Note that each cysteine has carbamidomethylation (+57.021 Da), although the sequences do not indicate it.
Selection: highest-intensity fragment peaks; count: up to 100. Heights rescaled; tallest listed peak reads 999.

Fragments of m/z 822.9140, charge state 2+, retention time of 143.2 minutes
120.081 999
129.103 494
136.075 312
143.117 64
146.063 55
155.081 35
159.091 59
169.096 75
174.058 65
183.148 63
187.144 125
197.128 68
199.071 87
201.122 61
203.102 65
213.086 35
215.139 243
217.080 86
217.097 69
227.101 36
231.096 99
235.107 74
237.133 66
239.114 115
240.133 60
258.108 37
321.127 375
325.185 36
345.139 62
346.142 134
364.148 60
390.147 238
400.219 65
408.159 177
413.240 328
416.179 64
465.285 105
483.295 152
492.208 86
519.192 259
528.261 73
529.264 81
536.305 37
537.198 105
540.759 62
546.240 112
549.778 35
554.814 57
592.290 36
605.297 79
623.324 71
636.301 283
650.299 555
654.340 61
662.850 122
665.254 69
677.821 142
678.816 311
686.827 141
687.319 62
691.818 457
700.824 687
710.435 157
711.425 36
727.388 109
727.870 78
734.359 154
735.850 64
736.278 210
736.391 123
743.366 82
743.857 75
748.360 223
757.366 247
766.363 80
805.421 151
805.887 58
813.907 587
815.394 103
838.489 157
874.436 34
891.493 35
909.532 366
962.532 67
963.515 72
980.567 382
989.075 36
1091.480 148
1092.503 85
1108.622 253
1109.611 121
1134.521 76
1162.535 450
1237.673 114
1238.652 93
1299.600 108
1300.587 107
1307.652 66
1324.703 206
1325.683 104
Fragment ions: 120.08 [imm. F], 146.06 [a1], 174.06 [b1], 187.14 [int(TL-28)], 197.13 [int(TL-18)], 199.07 [int(SE-18)], 215.14 [int(TL)], 217.08 [int(SE)], 217.10 [int(FS-18)], 235.11 [int(FS)], 239.11 [int(HT)], 258.11 [int(EQ)], 321.13 [b2], 345.14 [int(SEQ)], 346.14 [int(FSE-18)], 364.15 [int(FSE)], 390.15 [b3-18], 408.16 [b3], 416.18 [int(SEQA)], 465.29 [y4-18], 483.30 [y4], 492.21 [int(FSEQ)], 519.19 [b4-18], 537.20 [b4], 546.24 [b9^2], 554.81 [y10^2], 650.30 [b11^2], 654.34 [y12-17^2], 662.85 [y12^2], 665.25 [b5], 691.82 [b12-18^2], 700.82 [b12^2], 710.44 [y6], 727.39 [y13-18^2], 727.87 [y13-17^2], 736.39 [y13^2], 748.36 [b13-18^2], 757.37 [b13^2], 813.91 [precursor-18^2], 838.49 [y7], 909.53 [y8], 980.57 [y9], 1091.48 [b9], 1108.62 [y10], 1162.54 [b10], 1237.67 [y11], 1299.60 [b11], 1307.65 [y12-17], 1324.70 [y12]
Rank 1: [Acetyl]-MFSEQAAQRAHTLL
Est. probability: 99%
Mods: acetylation on the N-terminus
Formula: C71H113N21O22S
Precursor mass error: +2.7 ppm
Bond coverage: 13 of 13
Protein: DNA polymerase delta subunit 2 (POLD2, P49005)
Observed mass: 1643.813 Da

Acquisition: Organism: Homo sapiens. Conditions of this sample: material: glioblastoma cell line cells. Note that fragmentation was by HCD.